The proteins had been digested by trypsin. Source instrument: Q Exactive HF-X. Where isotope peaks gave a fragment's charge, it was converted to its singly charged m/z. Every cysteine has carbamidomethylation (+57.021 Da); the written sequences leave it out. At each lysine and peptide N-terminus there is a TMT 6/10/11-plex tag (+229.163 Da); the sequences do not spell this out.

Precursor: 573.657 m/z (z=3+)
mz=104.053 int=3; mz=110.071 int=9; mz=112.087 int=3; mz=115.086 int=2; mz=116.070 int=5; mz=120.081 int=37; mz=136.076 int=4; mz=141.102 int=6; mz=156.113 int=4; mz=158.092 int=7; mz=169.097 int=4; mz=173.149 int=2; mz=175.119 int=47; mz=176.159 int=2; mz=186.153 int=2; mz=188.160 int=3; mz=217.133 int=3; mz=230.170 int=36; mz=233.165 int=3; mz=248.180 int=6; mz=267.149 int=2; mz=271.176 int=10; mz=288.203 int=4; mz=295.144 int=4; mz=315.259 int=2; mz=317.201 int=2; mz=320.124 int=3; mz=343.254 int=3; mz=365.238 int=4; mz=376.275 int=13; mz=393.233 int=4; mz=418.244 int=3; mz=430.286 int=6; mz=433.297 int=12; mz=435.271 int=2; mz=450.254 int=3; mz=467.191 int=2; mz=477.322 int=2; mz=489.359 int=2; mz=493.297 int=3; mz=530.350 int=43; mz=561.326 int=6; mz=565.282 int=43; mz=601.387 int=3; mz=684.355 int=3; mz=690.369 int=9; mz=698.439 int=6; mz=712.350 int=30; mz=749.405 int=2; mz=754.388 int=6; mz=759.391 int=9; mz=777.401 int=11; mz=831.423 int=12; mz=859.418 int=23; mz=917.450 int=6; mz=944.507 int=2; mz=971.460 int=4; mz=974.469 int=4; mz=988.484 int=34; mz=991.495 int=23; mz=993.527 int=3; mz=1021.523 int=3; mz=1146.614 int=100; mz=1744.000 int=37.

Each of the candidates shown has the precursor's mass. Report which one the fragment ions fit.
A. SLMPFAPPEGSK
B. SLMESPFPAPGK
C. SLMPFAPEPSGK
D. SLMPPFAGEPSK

Which one? B, SLMESPFPAPGK.

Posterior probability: 0.99
Peak assignments: y1+ at 376.275, y2+ at 433.297, y3+ at 530.350, y4+ at 601.387, y5+ at 698.439, b1+ at 317.201, b2+ at 430.286, b3+ at 561.326, b4+ at 690.369, b5+ at 777.401, b7+ at 1021.523, b5-H2O+ at 759.391, a5+ at 749.405, a7+ at 993.527, M immonium at 104.053, F immonium at 120.081, whole tag at 230.170